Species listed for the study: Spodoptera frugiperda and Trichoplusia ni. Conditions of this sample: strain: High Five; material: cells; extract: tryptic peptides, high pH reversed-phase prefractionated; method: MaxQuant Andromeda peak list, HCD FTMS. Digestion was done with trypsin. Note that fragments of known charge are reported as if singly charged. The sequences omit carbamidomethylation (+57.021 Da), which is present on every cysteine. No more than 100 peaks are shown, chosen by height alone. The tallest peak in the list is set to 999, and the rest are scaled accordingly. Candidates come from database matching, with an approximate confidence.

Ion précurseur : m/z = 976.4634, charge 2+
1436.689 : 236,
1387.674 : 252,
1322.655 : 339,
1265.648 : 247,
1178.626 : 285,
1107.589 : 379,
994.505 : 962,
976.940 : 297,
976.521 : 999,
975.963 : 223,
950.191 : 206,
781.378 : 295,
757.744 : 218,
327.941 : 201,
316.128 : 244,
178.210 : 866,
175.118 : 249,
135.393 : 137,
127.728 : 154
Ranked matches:
1. WEAENGSALNVTNIYDR | 0.99
Molecular formula: C84H126N24O30
Theoretical neutral mass: 1950.9072 Da
Cleavages seen: 9 of 16
Order not shown by the fragments: W1-E2, A3-E4, N10-V11, T12-D16
Annotated peaks: 175.118 [y1], 781.378 [y6], 994.505 [y8], 1107.589 [y9], 1178.626 [y10], 1265.648 [y11], 1322.655 [y12], 1436.689 [y13], 316.128 [b2]